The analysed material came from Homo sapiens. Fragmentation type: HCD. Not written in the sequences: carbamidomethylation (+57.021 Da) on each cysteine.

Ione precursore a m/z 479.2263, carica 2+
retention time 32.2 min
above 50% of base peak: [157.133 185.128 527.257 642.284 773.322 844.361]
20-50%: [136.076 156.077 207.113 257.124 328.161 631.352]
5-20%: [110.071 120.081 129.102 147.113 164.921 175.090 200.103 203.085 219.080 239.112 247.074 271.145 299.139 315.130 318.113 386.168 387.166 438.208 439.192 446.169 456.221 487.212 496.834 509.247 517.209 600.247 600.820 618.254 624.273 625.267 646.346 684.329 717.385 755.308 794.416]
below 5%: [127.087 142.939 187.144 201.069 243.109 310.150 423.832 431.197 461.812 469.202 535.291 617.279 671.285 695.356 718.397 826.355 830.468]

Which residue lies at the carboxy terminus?
H = histidine.

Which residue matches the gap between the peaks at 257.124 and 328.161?
Gap: 71.037 | Match: alanine (A) | Residue mass: 71.037

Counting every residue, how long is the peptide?
It has 9 residues.

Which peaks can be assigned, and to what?
156.077 [y1], 257.124 [y2], 328.161 [y3], 456.221 [y4], 527.257 [y5], 642.284 [y6], 773.322 [y7], 387.166 [y7++], 844.361 [y8], 185.128 [b2], 431.197 [b4], 239.112 [y2-H2O], 310.150 [y3-H2O], 438.208 [y4-H2O], 439.192 [y4-NH3], 509.247 [y5-H2O], 624.273 [y6-H2O], 755.308 [y7-H2O], 826.355 [y8-H2O], 157.133 [a2], 175.090 [int(AM-CO)], 200.103 [int(AQ)], 203.085 [int(AM)], 219.080 [int(MD-CO)], 247.074 [int(MD)], 315.130 [int(DAQ)], 318.113 [int(AMD)], 386.168 [int(DAQA)], 446.169 [int(MDAQ)], 110.071 [immonium H]

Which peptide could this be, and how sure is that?
LAMDAQATH
Conf.: 99%

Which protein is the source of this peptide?
RIB43A-like with coiled-coils protein 1 (RIBC1, Q8N443), residues 190 to 198.